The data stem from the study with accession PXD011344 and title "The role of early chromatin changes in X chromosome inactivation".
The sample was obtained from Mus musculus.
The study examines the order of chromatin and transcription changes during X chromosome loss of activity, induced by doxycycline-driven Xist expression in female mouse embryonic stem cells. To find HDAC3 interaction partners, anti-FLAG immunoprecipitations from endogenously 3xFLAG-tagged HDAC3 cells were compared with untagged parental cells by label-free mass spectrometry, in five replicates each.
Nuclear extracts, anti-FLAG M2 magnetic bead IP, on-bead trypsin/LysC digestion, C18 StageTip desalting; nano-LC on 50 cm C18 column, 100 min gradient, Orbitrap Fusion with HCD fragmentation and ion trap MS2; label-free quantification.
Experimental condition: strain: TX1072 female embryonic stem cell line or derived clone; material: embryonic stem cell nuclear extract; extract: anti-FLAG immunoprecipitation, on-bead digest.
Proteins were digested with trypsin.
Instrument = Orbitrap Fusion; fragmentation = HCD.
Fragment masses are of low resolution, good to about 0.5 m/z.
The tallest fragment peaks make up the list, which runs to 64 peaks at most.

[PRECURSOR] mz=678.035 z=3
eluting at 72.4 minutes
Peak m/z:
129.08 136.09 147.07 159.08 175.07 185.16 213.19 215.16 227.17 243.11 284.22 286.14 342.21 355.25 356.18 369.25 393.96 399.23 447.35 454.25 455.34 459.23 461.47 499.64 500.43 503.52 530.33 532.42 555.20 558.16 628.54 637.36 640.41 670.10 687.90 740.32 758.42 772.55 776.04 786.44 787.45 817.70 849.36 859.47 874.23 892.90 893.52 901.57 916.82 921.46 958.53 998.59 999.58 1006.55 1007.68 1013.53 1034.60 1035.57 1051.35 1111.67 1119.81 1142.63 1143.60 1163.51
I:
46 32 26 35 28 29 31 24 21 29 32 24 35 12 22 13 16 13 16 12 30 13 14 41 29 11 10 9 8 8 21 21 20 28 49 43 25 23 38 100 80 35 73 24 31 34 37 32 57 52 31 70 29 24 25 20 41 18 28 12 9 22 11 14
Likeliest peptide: LNRTGLCYLPEELAALQK, 0.99
Modifications: none
Intensity explained: 30%
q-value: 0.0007
Species: Mus musculus
Measured neutral mass: 2031.083 Da
Annotation:
129.08	y1-H2O
136.09	Y immonium
147.07	y1
243.11	b4++
356.18	a3
459.23	y4
461.47	b8++
499.64	y9++
530.33	y5
637.36	b6-H2O
758.42	b7
772.55	y7
901.57	y8
921.46	b8
998.59	y9
999.58	y9 isotope
1034.60	b9
1035.57	b9 isotope
1111.67	y10